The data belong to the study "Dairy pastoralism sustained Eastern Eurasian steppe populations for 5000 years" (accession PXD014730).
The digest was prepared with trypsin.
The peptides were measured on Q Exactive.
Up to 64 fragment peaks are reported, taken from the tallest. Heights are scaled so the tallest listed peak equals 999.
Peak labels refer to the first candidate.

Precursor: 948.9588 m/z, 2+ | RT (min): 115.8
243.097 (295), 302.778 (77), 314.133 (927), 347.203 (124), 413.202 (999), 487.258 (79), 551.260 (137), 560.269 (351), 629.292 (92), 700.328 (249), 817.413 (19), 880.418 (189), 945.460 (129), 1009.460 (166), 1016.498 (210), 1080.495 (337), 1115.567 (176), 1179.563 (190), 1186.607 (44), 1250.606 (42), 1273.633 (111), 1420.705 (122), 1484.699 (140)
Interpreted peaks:
mz,ion
347.203,y3 +ATR
551.260,y5 +GM(+15.99)
880.418,y8 +SLE
1009.460,y9 +E
1080.495,y10 +A
1179.563,y11 +V
1250.606,y12 +A
1484.699,y14 +FS
243.097,b2 +(+42.01)-AE
314.133,b3 +A
413.202,b4 +V
560.269,b5 +F
817.413,b8 +SAV
487.258,y5-CH4SO
945.460,y9-CH4SO
1016.498,y10-CH4SO
1115.567,y11-CH4SO
1186.607,y12-CH4SO
1273.633,y13-CH4SO
1420.705,y14-CH4SO
629.292,b6-H2O
700.328,b7-H2O
Top hit: (+42.01)-AEAVFSAVAESLEGM(+15.99)ATR
Conf.: confident
Modified residues: acetylation on the N-terminus and oxidation on M15; Calculated mass: 1895.8935 Da; Precursor mass error: +5.0 ppm; Share of listed intensity explained: 99%; Cleavages seen: 11 of 17; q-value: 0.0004; Precursor neutral mass: 1895.903 Da